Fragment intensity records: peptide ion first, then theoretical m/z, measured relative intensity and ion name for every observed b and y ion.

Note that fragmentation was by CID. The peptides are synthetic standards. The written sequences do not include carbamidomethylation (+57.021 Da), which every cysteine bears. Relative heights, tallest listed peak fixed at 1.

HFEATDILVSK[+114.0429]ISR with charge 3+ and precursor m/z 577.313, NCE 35
175.119 <0.06> y1
243.111 <0.02> b4++
262.151 <0.23> y2
285.135 <0.06> b2
309.190 <0.02> y4++
351.148 <0.01> b6++
352.706 <0.14> y5++
375.235 <0.34> y3
402.240 <0.35> y6++
407.690 <0.12> b7++
414.177 <0.01> b3
458.782 <0.12> y7++
464.232 <0.44> b8++
485.214 <0.03> b4
513.766 <0.23> b9++
515.324 <0.11> y8++
557.282 <0.08> b10++
586.262 <0.02> b5
617.373 <0.22> y4
658.880 <0.02> y11++
678.351 <0.03> b11++
701.289 <0.36> b6
704.405 <1.00> y5
723.402 <0.13> y12++
734.893 <0.05> b12++
778.409 <0.07> b13++
796.936 <0.09> y13++
803.473 <0.52> y6
814.373 <0.69> b7
916.557 <0.09> y7
927.457 <0.53> b8
1026.526 <0.29> b9
1113.557 <0.04> b10

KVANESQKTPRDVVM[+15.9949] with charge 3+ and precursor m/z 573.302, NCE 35
166.053 <0.03> y1
228.171 <0.02> b2
265.122 <0.02> y2
364.190 <0.02> y3
366.689 <0.02> y6++
417.213 <0.05> y7++
443.243 <0.02> b8++
479.217 <0.02> y4
481.260 <0.04> y8++
493.767 <0.13> b9++
542.293 <0.07> b5
588.806 <0.09> y10++
620.344 <0.01> b11++
629.325 <0.02> b6
653.327 <0.02> y11++
677.857 <0.11> b12++
710.348 <0.06> y12++
727.392 <0.12> b13++
732.371 <0.29> y6
745.867 <0.67> y13++
757.384 <0.06> b7
776.926 <1.00> b14++
795.401 <0.72> y14++
833.419 <0.12> y7
885.479 <0.08> b8
961.514 <0.03> y8

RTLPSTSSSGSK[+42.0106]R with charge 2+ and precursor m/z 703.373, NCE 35
258.156 <0.14> b2
332.175 <0.04> y6++
345.224 <0.13> y2
371.240 <0.36> b3
372.206 <0.12> b7++
375.691 <0.13> y7++
426.215 <0.18> y8++
432.257 <0.10> y3
459.238 <0.29> b9++
468.293 <0.10> b4
469.731 <0.04> y9++
487.749 <0.06> b10++
489.278 <0.11> y4
518.257 <0.22> y10++
531.265 <0.32> b11++
555.325 <0.26> b5
574.799 <0.88> y11++
576.310 <0.13> y5
616.318 <0.17> b12++
625.323 <0.15> y12++
663.342 <0.67> y6
743.405 <0.28> b7
750.374 <0.15> y7
830.437 <0.11> b8
851.422 <0.17> y8
917.469 <0.25> b9
938.454 <0.15> y9
974.490 <0.27> b10
1035.506 <1.00> y10
1061.522 <0.46> b11
1148.591 <0.75> y11
1231.628 <0.62> b12
1249.638 <0.34> y12

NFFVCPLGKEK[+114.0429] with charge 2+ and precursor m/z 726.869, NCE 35
261.156 <0.20> y1
262.119 <0.13> b2
344.703 <0.04> y5++
390.198 <0.06> y2
393.229 <0.05> y6++
409.187 <0.70> b3
473.245 <0.13> y7++
508.255 <0.28> b4
518.293 <0.09> y3
522.779 <0.08> y8++
532.273 <0.01> b9++
575.315 <0.32> y4
596.795 <0.38> b10++
668.286 <0.20> b5
669.847 <0.71> y10++
688.399 <0.18> y5
785.452 <0.87> y6
878.423 <0.11> b7
935.444 <0.05> b8
945.482 <1.00> y7
1044.551 <0.41> y8
1063.539 <0.05> b9
1191.619 <0.19> y9
1192.582 <0.24> b10

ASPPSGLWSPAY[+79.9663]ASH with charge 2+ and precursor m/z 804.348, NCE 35
557.176 <0.01> y4
610.320 <0.05> b7
725.265 <1.00> y6
768.830 <0.01> y14++
796.399 <0.09> b8
812.297 <0.07> y7
883.431 <0.04> b9
998.377 <0.08> y8
1111.461 <0.02> y9
1168.482 <0.02> y10
1294.550 <0.01> b12
1352.567 <0.02> y12

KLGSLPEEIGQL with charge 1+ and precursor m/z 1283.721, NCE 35
430.266 <0.02> y4
499.324 <0.07> b5
559.309 <0.02> y5
596.377 <0.02> b6
725.419 <0.16> b7
785.404 <1.00> y7
854.462 <0.37> b8
898.488 <0.12> y8
967.546 <0.93> b9
985.520 <0.02> y9
1024.567 <0.26> b10
1042.542 <0.14> y10
1152.626 <0.79> b11
1155.626 <0.13> y11

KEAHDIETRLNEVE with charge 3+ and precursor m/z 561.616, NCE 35
247.129 <0.03> y2
347.680 <0.02> b6++
412.201 <0.02> b7++
540.775 <0.02> b9++
581.268 <0.01> b5
597.317 <0.03> b10++
654.339 <0.05> b11++
718.860 <0.35> b12++
759.400 <0.07> y6
768.394 <1.00> b13++
777.873 <0.02> y13++
989.490 <0.02> y8

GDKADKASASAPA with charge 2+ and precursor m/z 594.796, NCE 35
187.108 <0.28> y2
258.145 <0.04> y3
301.151 <0.02> b3
343.677 <0.01> b7++
416.214 <0.02> y5
422.712 <0.03> b9++
466.228 <0.03> b10++
487.215 <0.08> b5
501.746 <0.13> b11++
503.246 <0.04> y6
508.772 <0.05> y11++
550.273 <0.13> b12++
566.286 <0.04> y12++
574.283 <0.08> y7
615.310 <0.03> b6
686.347 <0.05> b7
702.378 <0.06> y8
773.379 <0.04> b8
817.405 <0.03> y9
844.416 <0.07> b9
888.442 <0.06> y10
931.448 <0.07> b10
1002.485 <1.00> b11

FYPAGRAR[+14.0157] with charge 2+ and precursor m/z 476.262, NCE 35
189.135 <0.04> y1
260.172 <0.02> y2
311.139 <0.05> b2
321.196 <1.00> y6++
382.198 <0.02> b7++
402.727 <0.14> y7++
544.331 <0.03> y5
641.384 <0.31> y6
692.352 <0.02> b6
763.389 <0.04> b7
804.448 <0.07> y7

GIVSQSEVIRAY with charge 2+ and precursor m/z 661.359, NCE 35
253.118 <0.15> y2
270.181 <0.08> b3
357.213 <0.05> b4
409.219 <1.00> y3
419.227 <0.02> y7++
485.272 <0.12> b5
522.303 <0.33> y4
526.772 <0.12> y9++
535.304 <0.68> b10++
570.822 <0.83> b11++
572.304 <0.09> b6
576.306 <0.20> y10++
621.372 <0.19> y5
632.848 <0.63> y11++
701.346 <0.07> b7
750.414 <0.11> y6
800.415 <0.29> b8
837.446 <0.25> y7
913.499 <0.77> b9
965.505 <0.07> y8
1052.537 <0.27> y9
1069.600 <0.48> b10
1140.637 <0.11> b11
1151.605 <0.05> y10

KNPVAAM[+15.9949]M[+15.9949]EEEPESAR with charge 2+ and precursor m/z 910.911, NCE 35
333.188 <0.07> y3
439.266 <0.04> b4
462.231 <0.02> y4
510.303 <0.03> b5
547.227 <0.01> y9++
559.283 <0.47> y5
567.252 <0.02> b10++
581.341 <0.05> b6
688.326 <0.16> y6
691.782 <0.02> y12++
728.376 <0.04> b7
741.316 <0.03> y13++
788.337 <0.01> b14++
789.842 <0.66> y14++
817.369 <0.10> y7
846.864 <1.00> y15++
875.411 <0.07> b8
946.411 <0.07> y8
1004.454 <0.04> b9
1093.447 <0.09> y9
1133.497 <0.08> b10
1240.482 <0.10> y10
1262.539 <0.17> b11
1311.519 <0.15> y11
1382.556 <0.22> y12
1488.635 <0.04> b13
1578.677 <0.21> y14
1646.704 <0.02> b15